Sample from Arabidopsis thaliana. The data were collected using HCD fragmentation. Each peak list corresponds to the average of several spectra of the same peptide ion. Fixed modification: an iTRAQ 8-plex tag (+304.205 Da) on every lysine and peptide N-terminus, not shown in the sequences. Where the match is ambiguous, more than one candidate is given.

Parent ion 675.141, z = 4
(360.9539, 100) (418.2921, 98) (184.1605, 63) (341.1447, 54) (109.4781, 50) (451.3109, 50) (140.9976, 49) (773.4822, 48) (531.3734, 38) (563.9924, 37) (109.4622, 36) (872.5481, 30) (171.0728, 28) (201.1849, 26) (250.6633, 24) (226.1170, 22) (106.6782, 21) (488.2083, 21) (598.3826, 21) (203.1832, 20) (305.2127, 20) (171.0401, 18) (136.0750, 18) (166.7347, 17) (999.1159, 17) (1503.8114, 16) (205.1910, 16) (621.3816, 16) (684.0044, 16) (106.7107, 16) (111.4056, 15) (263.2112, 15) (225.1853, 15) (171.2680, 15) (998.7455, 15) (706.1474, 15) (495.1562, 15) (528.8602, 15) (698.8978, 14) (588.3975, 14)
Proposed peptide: LIGQGVPQDFLVSAAVAEFK
Confidence: highly likely, 90%
Mods: only the fixed ones
Chemical formula: C111[13C]14H201N29[15N]2O34
Calculated monoisotopic mass: 2696.5363 Da
Source protein: Copper chaperone for superoxide dismutase, chloroplastic/cytosolic (CCS, Q9LD47)
Location: 150-169
Order not shown by the fragments: Q4-G5, P7-E18
Peak identities:
| m/z | ion |
|---|---|
| 451.3109 | y1 |
| 598.3826 | y2 |
| 418.2921 | b1 |
| 531.3734 | b2 |
| 588.3975 | b3 |
| 773.4822 | b5 |
| 872.5481 | b6 |
| 341.1447 | PQD internal |
| 488.2083 | PQDF internal |
| 305.2127 | intact tag |